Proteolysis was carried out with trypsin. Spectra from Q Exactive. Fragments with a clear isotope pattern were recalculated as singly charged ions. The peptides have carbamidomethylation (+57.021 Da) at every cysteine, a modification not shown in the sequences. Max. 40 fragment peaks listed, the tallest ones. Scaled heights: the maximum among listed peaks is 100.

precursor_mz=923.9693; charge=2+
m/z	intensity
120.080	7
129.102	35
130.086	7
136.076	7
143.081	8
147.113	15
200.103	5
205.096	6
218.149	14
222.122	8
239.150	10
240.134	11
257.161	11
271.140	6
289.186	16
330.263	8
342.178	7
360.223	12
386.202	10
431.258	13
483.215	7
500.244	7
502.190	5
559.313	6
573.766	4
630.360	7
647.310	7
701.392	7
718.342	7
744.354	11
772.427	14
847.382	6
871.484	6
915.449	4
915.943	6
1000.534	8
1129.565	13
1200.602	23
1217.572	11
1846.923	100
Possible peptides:
#1 KQENFAEEVAAAQAAAAK (near certain)
Molecular formula: C79H127N23O28 | Theoretical neutral mass: 1845.9221 Da | Precursor error: +1.1 ppm | Matched intensity: 93% | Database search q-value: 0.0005 | Order not shown by the fragments: K1-Q2
Fragment matches:
* 147.11 = y1
* 218.15 = y2
* 289.19 = y3
* 360.22 = y4
* 431.26 = y5
* 559.31 = y6
* 630.36 = y7
* 701.39 = y8
* 772.43 = y9
* 871.48 = y10
* 1000.53 = y11
* 1129.57 = y12
* 1200.60 = y13
* 257.16 = b2
* 386.20 = b3
* 500.24 = b4
* 647.31 = b5
* 718.34 = b6
* 847.38 = b7
* 573.77 = b10^2
* 1217.57 = b11
* 744.35 = b14^2
* 129.10 = y1-H2O
* 130.09 = y1-NH3
* 239.15 = b2-H2O
* 240.13 = b2-NH3
* 483.22 = b4-NH3
* 915.45 = prec-NH3^2
* 1846.92 = prec
* 143.08 = int. AA
* 200.10 = int. AQ
* 271.14 = int. AAQ
* 342.18 = int. AAAQ
* 120.08 = F immonium
* 915.94 = prec-NH3^2 iso1